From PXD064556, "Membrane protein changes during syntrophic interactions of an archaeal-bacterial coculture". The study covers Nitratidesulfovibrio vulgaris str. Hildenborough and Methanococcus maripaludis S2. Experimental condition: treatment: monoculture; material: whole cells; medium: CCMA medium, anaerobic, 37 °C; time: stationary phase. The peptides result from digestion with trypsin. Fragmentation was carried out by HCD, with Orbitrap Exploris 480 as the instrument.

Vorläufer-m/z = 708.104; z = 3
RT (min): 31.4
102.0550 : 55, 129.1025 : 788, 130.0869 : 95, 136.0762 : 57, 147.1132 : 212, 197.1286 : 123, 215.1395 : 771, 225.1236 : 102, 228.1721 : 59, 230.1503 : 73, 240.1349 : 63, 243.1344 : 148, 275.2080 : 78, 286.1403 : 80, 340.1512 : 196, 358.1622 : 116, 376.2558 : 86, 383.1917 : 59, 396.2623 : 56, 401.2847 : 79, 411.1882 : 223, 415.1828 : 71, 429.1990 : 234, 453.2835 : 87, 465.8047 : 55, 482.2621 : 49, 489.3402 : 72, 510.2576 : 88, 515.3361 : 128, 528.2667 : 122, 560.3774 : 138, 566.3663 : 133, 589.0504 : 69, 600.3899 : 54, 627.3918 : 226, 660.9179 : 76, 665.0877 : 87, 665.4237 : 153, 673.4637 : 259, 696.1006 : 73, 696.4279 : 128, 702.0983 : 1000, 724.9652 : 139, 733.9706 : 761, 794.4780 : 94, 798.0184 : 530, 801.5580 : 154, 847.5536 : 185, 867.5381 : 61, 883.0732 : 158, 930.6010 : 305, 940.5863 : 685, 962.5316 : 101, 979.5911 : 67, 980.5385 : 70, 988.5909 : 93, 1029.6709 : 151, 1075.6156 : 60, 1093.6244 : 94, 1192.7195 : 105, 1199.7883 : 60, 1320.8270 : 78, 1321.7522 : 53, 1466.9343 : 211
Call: EIDAVKPGLGLVEKLALTKK
Confidence: secure, 99%
Formula: C97H172N24O28; Calculated monoisotopic mass: 2121.2773 Da; Source protein: Coenzyme F420 hydrogenase subunit beta (fruB, Q6LXG6)
Fragment ions:
| m/z | ion |
|---|---|
| 147.1132 | y(1) +K |
| 275.2080 | y(2) +K |
| 376.2558 | y(3) +T |
| 489.3402 | y(4) +L |
| 560.3774 | y(5) +A |
| 673.4637 | y(6) +L |
| 801.5580 | y(7) +K |
| 401.2847 | y(7)++ |
| 930.6010 | y(8) +E |
| 465.8047 | y(8)++ |
| 1029.6709 | y(9) +V |
| 515.3361 | y(9)++ |
| 600.3899 | y(11)++ +GL |
| 1466.9343 | y(14) +PGL |
| 733.9706 | y(14)++ |
| 798.0184 | y(15)++ +K |
| 847.5536 | y(16)++ +V |
| 883.0732 | y(17)++ +A |
| 589.0504 | y(17)+++ |
| 940.5863 | y(18)++ +D |
| 627.3918 | y(18)+++ |
| 665.0877 | y(19)+++ +I |
| 243.1344 | b(2) +EI |
| 358.1622 | b(3) +D |
| 429.1990 | b(4) +A |
| 528.2667 | b(5) +V |
| 980.5385 | b(10) |
| 1093.6244 | b(11) +L |
| 1321.7522 | b(13) +VE |
| 988.5909 | b(19)++ |
| 129.1025 | y(1)-H2O |
| 130.0869 | y(1)-NH3 |
| 724.9652 | y(14)-H2O++ |
| 225.1236 | b(2)-H2O |
| 340.1512 | b(3)-H2O |
| 411.1882 | b(4)-H2O |
| 510.2576 | b(5)-H2O |
| 962.5316 | b(10)-H2O |
| 482.2621 | b(10)-NH3++ |
| 1075.6156 | b(11)-H2O |
| 979.5911 | b(19)-H2O++ |
| 102.0550 | a(1) |
| 215.1395 | a(2) |
| 702.0983 | p-H2O+++ |
| 228.1721 | int. VK |
| 230.1503 | int. TK |
| 286.1403 | int. DAV |
| 396.2623 | int. AVKP |
| 665.4237 | y(19)+++ M+1 |